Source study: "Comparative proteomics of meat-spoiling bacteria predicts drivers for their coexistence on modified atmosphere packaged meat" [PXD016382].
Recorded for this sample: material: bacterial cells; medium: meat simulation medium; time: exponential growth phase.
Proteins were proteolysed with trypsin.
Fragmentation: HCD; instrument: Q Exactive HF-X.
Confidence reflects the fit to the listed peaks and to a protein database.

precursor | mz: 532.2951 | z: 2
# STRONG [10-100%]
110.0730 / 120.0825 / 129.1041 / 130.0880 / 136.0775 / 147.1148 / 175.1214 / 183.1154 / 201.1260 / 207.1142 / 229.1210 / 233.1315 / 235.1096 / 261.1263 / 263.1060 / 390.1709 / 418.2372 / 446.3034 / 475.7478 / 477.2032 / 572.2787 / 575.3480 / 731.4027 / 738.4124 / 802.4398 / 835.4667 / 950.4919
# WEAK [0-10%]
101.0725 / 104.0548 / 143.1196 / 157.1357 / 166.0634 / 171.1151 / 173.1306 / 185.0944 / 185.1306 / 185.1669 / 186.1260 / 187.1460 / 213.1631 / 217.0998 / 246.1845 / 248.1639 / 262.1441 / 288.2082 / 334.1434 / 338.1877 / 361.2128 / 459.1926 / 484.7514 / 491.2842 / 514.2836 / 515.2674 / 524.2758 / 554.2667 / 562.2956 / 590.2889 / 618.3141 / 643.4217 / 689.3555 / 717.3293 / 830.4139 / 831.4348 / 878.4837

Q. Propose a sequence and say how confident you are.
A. IDPYESIVK
Match confidence: 0.99

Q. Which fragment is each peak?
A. y7^2 = 418.2372, y7 = 835.4667, a2 = 201.1260, y6 = 738.4124, b2 = 229.1210, y1 = 147.1148, y5 = 575.3480, int. PY-CO = 233.1315, y1-H2O = 129.1041, int. PYE = 390.1709, int. PYES = 477.2032, y1-NH3 = 130.0880, int. PY = 261.1263, y8 = 950.4919, immonium Y = 136.0775, y4 = 446.3034, y8^2 = 475.7478, y2 = 246.1845, int. PYESI = 590.2889, int. PYESIV = 689.3555, int. IV-CO = 185.1669, int. IV = 213.1631
Further peaks fit a co-eluting peptide: DFALEQVDK, charge 2, m/z 532.77; its peaks: y2 = 262.1441, b2 = 263.1060, b3 = 334.1434, y3 = 361.2128, y5 = 618.3141, y6 = 731.4027, y7 = 802.4398